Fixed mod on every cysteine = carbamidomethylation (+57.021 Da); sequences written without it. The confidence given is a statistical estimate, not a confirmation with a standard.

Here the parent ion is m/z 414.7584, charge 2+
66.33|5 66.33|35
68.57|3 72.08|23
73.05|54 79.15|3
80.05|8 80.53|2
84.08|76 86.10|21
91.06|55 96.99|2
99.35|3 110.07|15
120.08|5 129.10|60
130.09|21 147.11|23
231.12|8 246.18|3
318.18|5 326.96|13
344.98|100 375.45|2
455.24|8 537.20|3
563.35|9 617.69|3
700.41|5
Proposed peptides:
#1 KHGLFVK | almost certain, 99%
Mods: none; Molecular formula: C40H65N11O8; Theoretical neutral mass: 827.5018 Da; Backbone bonds with an ion: 4 of 6; Protein's organism: Nitrososphaera viennensis
Marked peaks:
66.33|5(unknown) 66.33|35(unknown)
68.57|3(unknown) 72.08|23(V immonium)
73.05|54(unknown) 79.15|3(unknown)
80.05|8(unknown) 80.53|2(unknown)
84.08|76(K-17 immonium) 86.10|21(L/I immonium)
91.06|55(unknown) 96.99|2(unknown)
99.35|3(unknown) 110.07|15(H immonium)
120.08|5(F immonium) 129.10|60(y(1)-18)
130.09|21(y(1)-17) 147.11|23(y(1))
231.12|8(unknown) 246.18|3(y(2))
318.18|5(internal GLF) 326.96|13(unknown)
344.98|100(unknown) 375.45|2(unknown)
455.24|8(internal HGLF) 537.20|3(unknown)
563.35|9(y(5)) 617.69|3(unknown)
700.41|5(y(6))

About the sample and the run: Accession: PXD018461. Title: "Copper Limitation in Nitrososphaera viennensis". The sample was obtained from Nitrososphaera viennensis EN76. Recorded for this sample: strain: EN76; material: cells; treatment: copper limitation (TETA chelator); time: 13 days; extract: TRIzol protein extract. Digestion was done with trypsin. The spectra were recorded on Q Exactive Plus. The peak lists were processed by MaxQuant, which moves fragments of known charge to their 1+ m/z.